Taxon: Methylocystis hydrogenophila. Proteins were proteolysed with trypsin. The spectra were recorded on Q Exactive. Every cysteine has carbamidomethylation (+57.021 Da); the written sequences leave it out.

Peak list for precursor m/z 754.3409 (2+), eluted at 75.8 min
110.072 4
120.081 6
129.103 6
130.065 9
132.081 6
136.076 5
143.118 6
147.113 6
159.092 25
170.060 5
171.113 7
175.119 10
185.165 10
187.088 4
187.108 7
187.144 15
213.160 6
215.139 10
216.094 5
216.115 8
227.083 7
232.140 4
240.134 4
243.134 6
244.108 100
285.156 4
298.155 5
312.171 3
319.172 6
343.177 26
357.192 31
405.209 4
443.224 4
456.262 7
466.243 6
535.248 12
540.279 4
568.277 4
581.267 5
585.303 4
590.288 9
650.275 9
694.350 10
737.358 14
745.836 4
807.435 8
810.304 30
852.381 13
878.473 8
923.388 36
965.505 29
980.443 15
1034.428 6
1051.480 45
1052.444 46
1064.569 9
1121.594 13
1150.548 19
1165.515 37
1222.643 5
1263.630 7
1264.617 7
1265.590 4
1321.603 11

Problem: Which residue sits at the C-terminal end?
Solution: Arginine [R].

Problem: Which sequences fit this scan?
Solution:
1. WGVLELCDSESGR 90%

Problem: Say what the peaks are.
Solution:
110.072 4 n/a
120.081 6 n/a
129.103 6 n/a
130.065 9 n/a
132.081 6 n/a
136.076 5 n/a
143.118 6 n/a
147.113 6 n/a
159.092 25 W immonium
170.060 5 n/a
171.113 7 n/a
175.119 10 y1
185.165 10 VL-28 internal
187.088 4 n/a
187.108 7 n/a
187.144 15 n/a
213.160 6 VL internal
215.139 10 LE-28 internal
216.094 5 n/a
216.115 8 a2
227.083 7 n/a
232.140 4 y2
240.134 4 n/a
243.134 6 LE internal
244.108 100 b2
285.156 4 n/a
298.155 5 n/a
312.171 3 n/a
319.172 6 y3
343.177 26 b3
357.192 31 n/a
405.209 4 n/a
443.224 4 n/a
456.262 7 b4
466.243 6 n/a
535.248 12 y5
540.279 4 n/a
568.277 4 n/a
581.267 5 n/a
585.303 4 b5
590.288 9 n/a
650.275 9 y6
694.350 10 n/a
737.358 14 n/a
745.836 4 p-17^2
807.435 8 n/a
810.304 30 y7
852.381 13 n/a
878.473 8 n/a
923.388 36 y8
965.505 29 n/a
980.443 15 n/a
1034.428 6 y9-18
1051.480 45 n/a
1052.444 46 n/a
1064.569 9 n/a
1121.594 13 n/a
1150.548 19 n/a
1165.515 37 y10
1222.643 5 n/a
1263.630 7 n/a
1264.617 7 n/a
1265.590 4 n/a
1321.603 11 y12
Likely also present: VANTGVSAIIDAYGR (2+, m/z 753.90): b2 (171.113) | b3 (285.156) | b5 (443.224) | y4 (466.243) | y5 (581.267) | y6 (694.350) | y7 (807.435) | y8 (878.473) | y9 (965.505) | y10 (1064.569) | y11 (1121.594) | y12 (1222.643)